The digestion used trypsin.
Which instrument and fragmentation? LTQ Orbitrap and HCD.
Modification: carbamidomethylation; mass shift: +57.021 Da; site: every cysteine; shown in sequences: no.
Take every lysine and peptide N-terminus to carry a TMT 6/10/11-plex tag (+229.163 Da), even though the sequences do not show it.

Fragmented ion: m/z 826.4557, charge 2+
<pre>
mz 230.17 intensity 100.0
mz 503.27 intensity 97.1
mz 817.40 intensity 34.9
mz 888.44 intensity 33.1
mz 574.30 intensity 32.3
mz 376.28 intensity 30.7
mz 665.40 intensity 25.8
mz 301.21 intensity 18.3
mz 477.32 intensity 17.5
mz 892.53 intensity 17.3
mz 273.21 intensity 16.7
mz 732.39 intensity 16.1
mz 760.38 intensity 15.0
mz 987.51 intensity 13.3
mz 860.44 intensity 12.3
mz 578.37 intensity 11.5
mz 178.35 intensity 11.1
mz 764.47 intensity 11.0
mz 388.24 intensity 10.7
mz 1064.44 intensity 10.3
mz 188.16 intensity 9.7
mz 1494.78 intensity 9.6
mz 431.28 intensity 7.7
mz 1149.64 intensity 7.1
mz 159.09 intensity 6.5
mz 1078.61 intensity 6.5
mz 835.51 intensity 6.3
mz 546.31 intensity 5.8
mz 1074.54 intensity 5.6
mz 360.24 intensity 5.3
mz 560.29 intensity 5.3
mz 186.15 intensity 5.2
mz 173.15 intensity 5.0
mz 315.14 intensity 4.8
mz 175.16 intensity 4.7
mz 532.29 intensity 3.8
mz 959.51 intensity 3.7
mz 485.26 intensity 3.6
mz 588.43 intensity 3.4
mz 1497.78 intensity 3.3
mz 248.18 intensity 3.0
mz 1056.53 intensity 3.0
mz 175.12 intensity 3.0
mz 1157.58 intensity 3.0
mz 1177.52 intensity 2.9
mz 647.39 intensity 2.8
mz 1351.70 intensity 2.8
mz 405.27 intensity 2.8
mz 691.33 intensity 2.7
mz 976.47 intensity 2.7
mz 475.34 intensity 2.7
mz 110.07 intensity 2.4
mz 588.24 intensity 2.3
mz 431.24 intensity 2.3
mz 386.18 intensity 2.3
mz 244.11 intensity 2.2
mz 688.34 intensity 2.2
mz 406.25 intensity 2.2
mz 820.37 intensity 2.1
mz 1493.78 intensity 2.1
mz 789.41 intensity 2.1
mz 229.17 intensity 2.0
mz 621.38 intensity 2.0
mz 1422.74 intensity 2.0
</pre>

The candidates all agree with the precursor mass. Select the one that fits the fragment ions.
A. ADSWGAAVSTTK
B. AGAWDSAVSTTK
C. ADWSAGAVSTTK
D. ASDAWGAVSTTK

Candidate D. The counts of b and y ions that match are 14 for A, 12 for B, 14 for C and 19 for D.

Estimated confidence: high
Interpreted peaks: 376.28 y1 +K | 477.32 y2 +T | 578.37 y3 +T | 665.40 y4 +S | 764.47 y5 +V | 835.51 y6 +A | 892.53 y7 +G | 1078.61 y8 +W | 1149.64 y9 +A | 1351.70 y11 +SD | 301.21 b1 +A | 388.24 b2 +S | 503.27 b3 +D | 574.30 b4 +A | 760.38 b5 +W | 817.40 b6 +G | 888.44 b7 +A | 987.51 b8 +V | 1074.54 b9 +S | 647.39 y4-H2O | 485.26 b3-H2O | 1056.53 b9-H2O | 1157.58 b10-H2O | 273.21 a1 | 360.24 a2 | 546.31 a4 | 732.39 a5 | 789.41 a6 | 860.44 a7 | 959.51 a8 | 244.11 int(WG) | 315.14 int(AWG) | 386.18 int(AWGA) | 159.09 imm(W) | 230.17 cleaved tag